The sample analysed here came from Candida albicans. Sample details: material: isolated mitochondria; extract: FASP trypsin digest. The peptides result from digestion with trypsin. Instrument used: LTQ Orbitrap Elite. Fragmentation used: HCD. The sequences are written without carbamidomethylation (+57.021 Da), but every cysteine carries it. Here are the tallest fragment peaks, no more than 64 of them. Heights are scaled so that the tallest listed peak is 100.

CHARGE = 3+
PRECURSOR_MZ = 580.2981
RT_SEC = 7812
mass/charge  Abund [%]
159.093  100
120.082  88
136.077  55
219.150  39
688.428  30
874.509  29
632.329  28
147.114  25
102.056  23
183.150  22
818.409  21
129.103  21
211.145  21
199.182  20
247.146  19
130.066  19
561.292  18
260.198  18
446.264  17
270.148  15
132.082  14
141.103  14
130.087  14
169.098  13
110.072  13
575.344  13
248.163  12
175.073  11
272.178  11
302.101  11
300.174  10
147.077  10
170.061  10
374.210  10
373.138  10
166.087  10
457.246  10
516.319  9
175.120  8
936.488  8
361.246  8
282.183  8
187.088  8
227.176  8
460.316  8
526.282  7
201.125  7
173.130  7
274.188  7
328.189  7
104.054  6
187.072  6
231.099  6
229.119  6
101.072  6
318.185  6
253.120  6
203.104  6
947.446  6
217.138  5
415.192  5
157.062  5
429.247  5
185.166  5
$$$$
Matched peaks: y1 = 147.114, y2 = 260.198, y4 = 446.264, y5 = 561.292, y6 = 632.329, y7 = 818.409, y8 = 947.446, b2 = 247.146, b3 = 318.185, y1-H2O = 129.103, y1-NH3 = 130.087, b3-H2O = 300.174, a2 = 219.150, internal-AP-CO = 141.103, internal-AP = 169.098, internal-PL-CO = 183.150, internal-AD = 187.072, internal-TE-CO = 203.104, internal-PL = 211.145, internal-TE = 231.099, internal-APL = 282.183, internal-DGE = 302.101, internal-ADGE = 373.138, internal-PLY = 374.210, immonium E = 102.056, immonium F = 120.082, immonium Y = 136.077, immonium W = 159.093
Plausible peptides:
* FVAPLYTEWADGEIK | confident, 99%
Precursor error: +6.4 ppm; Bonds covered: 9 of 14; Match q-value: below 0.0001; Species: Candida albicans; Observed mass: 1737.872 Da